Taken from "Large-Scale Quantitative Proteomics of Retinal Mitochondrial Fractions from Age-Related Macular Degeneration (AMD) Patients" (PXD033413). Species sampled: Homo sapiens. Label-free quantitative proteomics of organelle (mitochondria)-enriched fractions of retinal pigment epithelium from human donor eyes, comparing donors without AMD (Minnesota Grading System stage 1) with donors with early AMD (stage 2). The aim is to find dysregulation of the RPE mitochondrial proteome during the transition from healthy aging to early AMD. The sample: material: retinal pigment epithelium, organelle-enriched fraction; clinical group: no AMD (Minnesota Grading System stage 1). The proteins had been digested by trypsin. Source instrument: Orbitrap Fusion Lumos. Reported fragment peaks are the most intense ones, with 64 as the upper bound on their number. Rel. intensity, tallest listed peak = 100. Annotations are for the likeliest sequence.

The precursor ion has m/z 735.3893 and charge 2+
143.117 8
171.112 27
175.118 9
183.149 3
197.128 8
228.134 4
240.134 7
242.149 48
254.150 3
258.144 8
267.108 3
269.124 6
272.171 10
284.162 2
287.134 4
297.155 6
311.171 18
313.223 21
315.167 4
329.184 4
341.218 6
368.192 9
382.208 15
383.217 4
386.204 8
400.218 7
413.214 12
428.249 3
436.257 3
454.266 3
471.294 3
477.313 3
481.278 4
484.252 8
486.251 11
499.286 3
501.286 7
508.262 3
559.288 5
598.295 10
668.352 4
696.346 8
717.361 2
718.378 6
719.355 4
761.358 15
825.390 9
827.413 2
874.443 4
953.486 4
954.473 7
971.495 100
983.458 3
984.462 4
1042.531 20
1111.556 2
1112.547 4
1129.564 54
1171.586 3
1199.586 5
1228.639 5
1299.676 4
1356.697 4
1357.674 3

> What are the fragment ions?
413.21 y3 +HEK
484.25 y4 +A
598.30 y5 +N
761.36 y6 +Y
874.44 y7 +I
971.50 y8 +P
486.25 y8(2+)
1042.53 y9 +A
1129.56 y10 +S
1228.64 y11 +V
1299.68 y12 +A
1356.70 y13 +G
171.11 b2 +IG
242.15 b3 +A
341.22 b4 +V
428.25 b5 +S
499.29 b6 +A
258.14 y2-H2O
953.49 y8-H2O
954.47 y8-NH3
1111.56 y10-H2O
1112.55 y10-NH3
481.28 b6-H2O
143.12 a2
313.22 a4
471.29 a6
228.13 internal GAV
267.11 internal HE
315.17 internal GAVS
329.18 internal AVSA
559.29 internal PIYNA
696.35 internal PIYNAH

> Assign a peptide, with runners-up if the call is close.
  IGAVSAPIYNAHEK, probability 99%